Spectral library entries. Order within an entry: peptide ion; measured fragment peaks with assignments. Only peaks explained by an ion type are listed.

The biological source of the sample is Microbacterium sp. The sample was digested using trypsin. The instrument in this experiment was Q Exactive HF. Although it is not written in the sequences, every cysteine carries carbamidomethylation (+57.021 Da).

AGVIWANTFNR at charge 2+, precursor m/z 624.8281
101.0715 ... 43 <a2>
120.0810 ... 104 <imm(F)>
129.0663 ... 57 <b2>
158.0919 ... 33 <y1-17>
159.0919 ... 135 <imm(W)>
175.1193 ... 167 <y1>
185.1650 ... 84 <internal VI-28>
200.1401 ... 66 <a3>
213.1606 ... 21 <internal VI>
228.1345 ... 716 <b3>
258.1245 ... 41 <internal WA>
272.1760 ... 60 <internal IW-28>
300.1712 ... 91 <internal IW>
313.2232 ... 105 <a4>
341.2191 ... 49 <b4>
436.2332 ... 47 <y3>
527.2991 ... 46 <b5>
537.2789 ... 58 <y4>
651.3207 ... 263 <y5>
705.3376 ... 46 <y6-17>
722.3593 ... 578 <y6>
891.4114 ... 54 <y7-17>
908.4390 ... 999 <y7>
1021.5226 ... 174 <y8>
P(correct): 99%

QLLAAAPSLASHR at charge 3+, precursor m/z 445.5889
101.0718 ... 249 <a1>
110.0718 ... 320 <imm(H)>
175.1194 ... 999 <y1>
214.1556 ... 377 <a2>
256.1666 ... 290 <internal LAA>
338.2090 ... 126 <b3-17>
399.2123 ... 245 <y3>
470.2466 ... 543 <y4>
479.3010 ... 245 <b5-18>
550.3377 ... 214 <b6-18>
583.3312 ... 235 <y5>
670.3622 ... 551 <y6>
767.4128 ... 474 <y7>
P(correct): 99%

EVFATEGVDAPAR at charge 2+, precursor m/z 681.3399
102.0552 ... 95 <a1>
120.0810 ... 999 <imm(F)>
173.0917 ... 58 <internal AT>
175.1189 ... 176 <y1>
191.1180 ... 87 <internal FA-28>
201.1235 ... 642 <a2>
211.1067 ... 62 <b2-18>
219.1113 ... 90 <internal FA>
229.1179 ... 442 <b2>
302.1481 ... 54 <internal FAT-18>
320.1591 ... 82 <internal FAT>
343.2091 ... 108 <y3>
358.1751 ... 280 <b3-18>
414.2458 ... 591 <y4>
529.2711 ... 285 <y5>
685.3651 ... 564 <y7>
814.4094 ... 398 <y8>
915.4554 ... 488 <y9>
986.4861 ... 341 <y10>
1133.5538 ... 251 <y11>
P(correct): 99%